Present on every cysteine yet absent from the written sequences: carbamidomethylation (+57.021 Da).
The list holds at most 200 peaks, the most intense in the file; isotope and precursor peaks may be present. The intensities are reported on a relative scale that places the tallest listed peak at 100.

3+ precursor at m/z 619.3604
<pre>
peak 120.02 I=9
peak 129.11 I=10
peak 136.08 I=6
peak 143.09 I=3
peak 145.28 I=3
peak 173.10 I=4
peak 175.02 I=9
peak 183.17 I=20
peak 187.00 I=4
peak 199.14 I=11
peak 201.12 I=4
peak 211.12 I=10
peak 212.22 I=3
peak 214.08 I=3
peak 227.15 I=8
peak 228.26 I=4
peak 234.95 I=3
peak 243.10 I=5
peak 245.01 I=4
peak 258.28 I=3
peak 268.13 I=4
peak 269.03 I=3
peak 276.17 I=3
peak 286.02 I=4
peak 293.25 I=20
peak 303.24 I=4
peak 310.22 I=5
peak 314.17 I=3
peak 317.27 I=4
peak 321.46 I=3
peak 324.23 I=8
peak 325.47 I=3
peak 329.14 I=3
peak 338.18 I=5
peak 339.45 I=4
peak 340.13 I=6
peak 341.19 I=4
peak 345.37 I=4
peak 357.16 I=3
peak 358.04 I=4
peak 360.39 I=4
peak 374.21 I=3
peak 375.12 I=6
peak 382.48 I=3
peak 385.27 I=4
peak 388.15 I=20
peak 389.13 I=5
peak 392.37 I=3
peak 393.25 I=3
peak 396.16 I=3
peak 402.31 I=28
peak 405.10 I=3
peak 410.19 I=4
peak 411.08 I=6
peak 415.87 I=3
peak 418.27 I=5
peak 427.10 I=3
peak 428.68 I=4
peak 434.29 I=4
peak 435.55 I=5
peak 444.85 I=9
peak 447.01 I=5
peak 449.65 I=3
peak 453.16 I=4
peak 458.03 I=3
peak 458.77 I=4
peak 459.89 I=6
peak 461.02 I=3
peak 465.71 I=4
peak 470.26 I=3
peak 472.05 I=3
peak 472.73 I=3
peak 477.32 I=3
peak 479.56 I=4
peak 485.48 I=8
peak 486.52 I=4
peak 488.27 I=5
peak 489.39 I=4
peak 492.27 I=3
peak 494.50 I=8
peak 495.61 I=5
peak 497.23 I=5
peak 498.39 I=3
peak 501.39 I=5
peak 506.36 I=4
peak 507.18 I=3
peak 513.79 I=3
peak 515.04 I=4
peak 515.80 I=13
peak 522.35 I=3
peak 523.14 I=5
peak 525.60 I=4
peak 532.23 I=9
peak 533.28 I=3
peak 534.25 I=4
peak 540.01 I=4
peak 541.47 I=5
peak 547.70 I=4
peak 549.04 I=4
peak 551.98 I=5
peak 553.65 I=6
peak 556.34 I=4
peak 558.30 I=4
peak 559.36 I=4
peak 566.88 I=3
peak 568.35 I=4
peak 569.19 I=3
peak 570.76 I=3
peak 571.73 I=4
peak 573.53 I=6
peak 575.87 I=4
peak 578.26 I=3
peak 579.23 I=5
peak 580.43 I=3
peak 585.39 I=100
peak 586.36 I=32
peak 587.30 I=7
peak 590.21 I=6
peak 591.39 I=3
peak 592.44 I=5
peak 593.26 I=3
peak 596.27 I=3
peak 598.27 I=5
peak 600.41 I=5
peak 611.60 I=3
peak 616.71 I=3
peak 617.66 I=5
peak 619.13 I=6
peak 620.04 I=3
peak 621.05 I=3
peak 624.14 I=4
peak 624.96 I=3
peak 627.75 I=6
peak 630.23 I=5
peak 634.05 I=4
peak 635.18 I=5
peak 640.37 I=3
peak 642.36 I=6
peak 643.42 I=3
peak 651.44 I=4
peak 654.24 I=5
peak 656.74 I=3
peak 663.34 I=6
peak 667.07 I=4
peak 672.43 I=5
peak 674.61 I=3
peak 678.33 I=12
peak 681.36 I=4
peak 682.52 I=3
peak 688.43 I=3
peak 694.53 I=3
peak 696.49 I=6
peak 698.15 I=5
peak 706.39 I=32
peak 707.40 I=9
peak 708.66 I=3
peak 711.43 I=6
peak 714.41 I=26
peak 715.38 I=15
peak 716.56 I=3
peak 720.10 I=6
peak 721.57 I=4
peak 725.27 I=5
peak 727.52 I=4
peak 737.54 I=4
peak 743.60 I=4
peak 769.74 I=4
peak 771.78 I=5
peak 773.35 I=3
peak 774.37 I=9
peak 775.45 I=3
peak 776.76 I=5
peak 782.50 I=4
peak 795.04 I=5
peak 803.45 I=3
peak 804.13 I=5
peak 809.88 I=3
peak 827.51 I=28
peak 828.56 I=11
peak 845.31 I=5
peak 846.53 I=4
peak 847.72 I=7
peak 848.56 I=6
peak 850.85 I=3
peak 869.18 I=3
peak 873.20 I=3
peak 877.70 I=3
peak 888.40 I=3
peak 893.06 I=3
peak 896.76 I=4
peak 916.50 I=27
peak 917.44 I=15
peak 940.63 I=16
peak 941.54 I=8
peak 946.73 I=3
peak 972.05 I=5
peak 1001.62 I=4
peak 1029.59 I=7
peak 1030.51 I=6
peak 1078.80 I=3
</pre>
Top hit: AEHPTGIPILLEPLVTR
Confidence in the match: 99%
Chemical formula: C85H142N22O24; Theoretical neutral mass: 1855.0567 Da; Intensity explained: 34%; Measured neutral mass: 1855.059 Da; Residues whose order the peaks leave open: A1-E2, P4-I7, P13-V15
Fragment assignments: 175.02 y1, 183.17 b2-H2O, 201.12 b2, 276.17 y2, 293.25 y5²⁺, 338.18 b3, 402.31 b8²⁺, 585.39 y5, 586.36 y5 isotope, 678.33 a7, 706.39 b7, 707.40 b7 isotope, 714.41 y6, 715.38 y6 isotope, 803.45 b8, 827.51 y7, 916.50 b9, 917.44 b9 isotope, 940.63 y8, 941.54 y8 isotope, 1029.59 b10

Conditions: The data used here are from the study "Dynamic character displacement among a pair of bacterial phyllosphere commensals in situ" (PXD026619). Species listed for the study: Rhizobium sp. Leaf68 and Sphingomonas sp. Leaf257. The digesting enzyme was trypsin. Tandem mass spectra were obtained on Orbitrap Fusion by means of HCD fragmentation. MS2 resolution: low (0.5 m/z tolerance).